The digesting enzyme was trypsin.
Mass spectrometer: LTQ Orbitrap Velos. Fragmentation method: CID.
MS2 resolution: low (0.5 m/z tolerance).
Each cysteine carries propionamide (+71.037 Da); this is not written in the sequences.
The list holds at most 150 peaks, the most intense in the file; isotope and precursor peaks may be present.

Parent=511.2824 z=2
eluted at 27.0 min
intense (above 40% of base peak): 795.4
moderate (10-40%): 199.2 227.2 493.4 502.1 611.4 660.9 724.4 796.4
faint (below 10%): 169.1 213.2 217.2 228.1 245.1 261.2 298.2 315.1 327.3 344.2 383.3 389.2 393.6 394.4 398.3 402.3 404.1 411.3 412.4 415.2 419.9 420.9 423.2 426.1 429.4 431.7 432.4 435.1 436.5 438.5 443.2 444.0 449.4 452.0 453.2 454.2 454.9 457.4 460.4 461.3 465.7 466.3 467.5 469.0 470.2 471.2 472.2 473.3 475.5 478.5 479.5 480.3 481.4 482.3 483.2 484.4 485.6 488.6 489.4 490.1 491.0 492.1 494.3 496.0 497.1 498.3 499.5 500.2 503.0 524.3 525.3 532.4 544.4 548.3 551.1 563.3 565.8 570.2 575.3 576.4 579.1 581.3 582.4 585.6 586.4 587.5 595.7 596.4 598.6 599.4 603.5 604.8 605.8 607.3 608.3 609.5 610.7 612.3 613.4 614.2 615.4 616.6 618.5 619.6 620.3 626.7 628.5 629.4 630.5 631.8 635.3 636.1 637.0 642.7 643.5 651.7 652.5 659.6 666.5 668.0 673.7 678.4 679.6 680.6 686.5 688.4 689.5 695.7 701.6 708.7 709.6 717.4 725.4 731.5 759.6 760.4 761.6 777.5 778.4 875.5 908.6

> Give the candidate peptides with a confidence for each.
{"IIALSTM(ox)EK": "confident"}

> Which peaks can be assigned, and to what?
423.2: y3 +M(ox)EK, 524.3: y4 +T, 611.4: y5 +S, 724.4: y6 +L, 795.4: y7 +A, 908.6: y8 +I, 227.2: b2 +II, 298.2: b3 +A, 411.3: b4 +L, 498.3: b5 +S, 777.5: y7-H2O, 199.2: a2, 383.3: a4, 502.1: prec-H2O²⁺, 412.4: b4 M+1, 525.3: y4 M+1, 612.3: y5 M+1, 725.4: y6 M+1, 796.4: y7 M+1

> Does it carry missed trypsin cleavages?
No missed sites.